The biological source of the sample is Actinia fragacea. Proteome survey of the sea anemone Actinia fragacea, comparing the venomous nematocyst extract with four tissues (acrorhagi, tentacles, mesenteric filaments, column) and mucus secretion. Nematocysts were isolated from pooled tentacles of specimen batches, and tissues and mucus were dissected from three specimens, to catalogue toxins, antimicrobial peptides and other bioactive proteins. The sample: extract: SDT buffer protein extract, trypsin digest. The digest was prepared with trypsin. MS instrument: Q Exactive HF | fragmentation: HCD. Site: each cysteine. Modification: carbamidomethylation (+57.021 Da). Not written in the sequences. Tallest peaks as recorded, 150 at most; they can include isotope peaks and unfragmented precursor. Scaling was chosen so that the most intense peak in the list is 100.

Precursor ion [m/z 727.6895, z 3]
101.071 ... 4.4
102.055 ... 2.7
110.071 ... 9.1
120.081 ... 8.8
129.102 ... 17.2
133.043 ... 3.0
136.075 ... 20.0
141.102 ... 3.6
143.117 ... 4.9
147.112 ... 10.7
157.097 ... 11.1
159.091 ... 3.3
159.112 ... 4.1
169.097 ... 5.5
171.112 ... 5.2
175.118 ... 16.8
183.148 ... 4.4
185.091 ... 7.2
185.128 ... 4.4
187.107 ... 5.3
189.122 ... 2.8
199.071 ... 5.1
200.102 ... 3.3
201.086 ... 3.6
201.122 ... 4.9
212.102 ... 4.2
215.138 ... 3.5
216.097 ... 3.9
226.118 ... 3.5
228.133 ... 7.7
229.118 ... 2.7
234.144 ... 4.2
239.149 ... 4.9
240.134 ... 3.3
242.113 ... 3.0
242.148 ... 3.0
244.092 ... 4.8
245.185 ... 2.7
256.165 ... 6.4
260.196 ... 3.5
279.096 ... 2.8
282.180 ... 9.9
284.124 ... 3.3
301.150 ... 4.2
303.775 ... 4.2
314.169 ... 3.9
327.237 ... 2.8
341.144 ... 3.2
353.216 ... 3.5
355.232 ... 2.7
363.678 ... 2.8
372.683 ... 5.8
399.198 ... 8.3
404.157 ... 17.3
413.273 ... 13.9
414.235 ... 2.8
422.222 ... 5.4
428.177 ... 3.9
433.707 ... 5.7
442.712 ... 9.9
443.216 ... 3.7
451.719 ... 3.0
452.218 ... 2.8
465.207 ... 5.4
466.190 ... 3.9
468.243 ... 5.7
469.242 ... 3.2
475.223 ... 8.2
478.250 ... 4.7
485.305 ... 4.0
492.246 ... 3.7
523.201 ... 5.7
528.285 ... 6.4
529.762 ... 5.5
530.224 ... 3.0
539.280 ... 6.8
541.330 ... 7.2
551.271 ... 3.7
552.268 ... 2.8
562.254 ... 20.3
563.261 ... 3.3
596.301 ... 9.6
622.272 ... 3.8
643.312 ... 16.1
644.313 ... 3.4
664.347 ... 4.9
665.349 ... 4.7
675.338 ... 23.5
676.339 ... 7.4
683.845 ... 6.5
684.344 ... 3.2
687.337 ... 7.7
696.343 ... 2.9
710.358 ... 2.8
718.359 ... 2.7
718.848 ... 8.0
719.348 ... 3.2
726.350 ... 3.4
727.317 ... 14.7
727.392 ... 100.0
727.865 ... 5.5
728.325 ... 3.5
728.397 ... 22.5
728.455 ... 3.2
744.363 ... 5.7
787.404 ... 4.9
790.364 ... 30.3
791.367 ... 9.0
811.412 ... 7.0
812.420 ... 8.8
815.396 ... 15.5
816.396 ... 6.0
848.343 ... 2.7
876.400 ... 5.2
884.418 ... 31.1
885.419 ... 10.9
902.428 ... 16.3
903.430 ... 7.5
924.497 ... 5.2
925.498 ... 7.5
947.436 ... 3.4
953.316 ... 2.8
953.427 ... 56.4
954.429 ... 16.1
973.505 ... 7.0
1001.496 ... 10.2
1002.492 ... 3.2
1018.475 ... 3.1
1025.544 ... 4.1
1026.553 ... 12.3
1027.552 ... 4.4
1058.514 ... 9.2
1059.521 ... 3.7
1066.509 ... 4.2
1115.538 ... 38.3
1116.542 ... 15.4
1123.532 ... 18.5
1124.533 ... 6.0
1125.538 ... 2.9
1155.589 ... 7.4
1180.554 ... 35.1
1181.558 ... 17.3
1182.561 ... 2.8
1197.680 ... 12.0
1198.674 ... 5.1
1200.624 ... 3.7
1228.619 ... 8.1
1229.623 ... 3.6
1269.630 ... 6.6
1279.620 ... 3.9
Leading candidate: RGTGGVDTASVGGIYDISNADR
Certainty: 99%
Calculated mass: 2180.0458 Da
Intensity explained: 54%
Cleavages seen: 14 of 21
Source protein: creatine kinase (LOC116305716, A0A6P8IWT5)
Position in protein: 318-339
Neutral mass: 2180.047 Da
Residues whose order the peaks leave open: R1-V6, N19-D21
Fragment ions:
| m/z | ion |
|---|---|
| 129.102 | GV-CO internal |
| 136.075 | imm Y |
| 143.117 | GI-CO internal |
| 157.097 | GV internal |
| 159.112 | SV-CO internal |
| 169.097 | SV-H2O internal |
| 171.112 | GI internal |
| 175.118 | y1 |
| 187.107 | SV internal |
| 201.122 | IS internal |
| 216.097 | GTG internal |
| 228.133 | GGI internal |
| 229.118 | DI internal |
| 279.096 | YD internal |
| 301.150 | SVGG internal |
| 363.678 | b8-H2O^2+ |
| 372.683 | b8^2+ |
| 399.198 | b9-H2O^2+ |
| 442.712 | b10-H2O^2+ |
| 443.216 | b10-H2O^2+ isotope |
| 451.719 | b10^2+ |
| 452.218 | b10^2+ isotope |
| 475.223 | y4 |
| 492.246 | b11-H2O^2+ |
| 528.285 | b6 |
| 529.762 | b12^2+ |
| 562.254 | y5 |
| 563.261 | y5 isotope |
| 643.312 | b7 |
| 644.313 | b7 isotope |
| 675.338 | y6 |
| 676.339 | y6 isotope |
| 687.337 | b15-H2O^2+ |
| 696.343 | b15^2+ |
| 744.363 | b8 |
| 787.404 | a9 |
| 790.364 | y7 |
| 791.367 | y7 isotope |
| 815.396 | b9 |
| 816.396 | b9 isotope |
| 884.418 | b10-H2O |
| 885.419 | b10-H2O isotope |
| 902.428 | b10 |
| 903.430 | b10 isotope |
| 953.427 | y8 |
| 954.429 | y8 isotope |
| 973.505 | a11 |
| 1001.496 | b11 |
| 1002.492 | b11 isotope |
| 1058.514 | b12 |
| 1059.521 | b12 isotope |
| 1066.509 | y9 |
| 1115.538 | b13 |
| 1116.542 | b13 isotope |
| 1123.532 | y10 |
| 1124.533 | y10 isotope |
| 1125.538 | y10 2nd isotope |
| 1180.554 | y11 |
| 1181.558 | y11 isotope |
| 1182.561 | y11 2nd isotope |
| 1200.624 | a14 |
| 1228.619 | b14 |
| 1229.623 | b14 isotope |
| 1279.620 | y12 |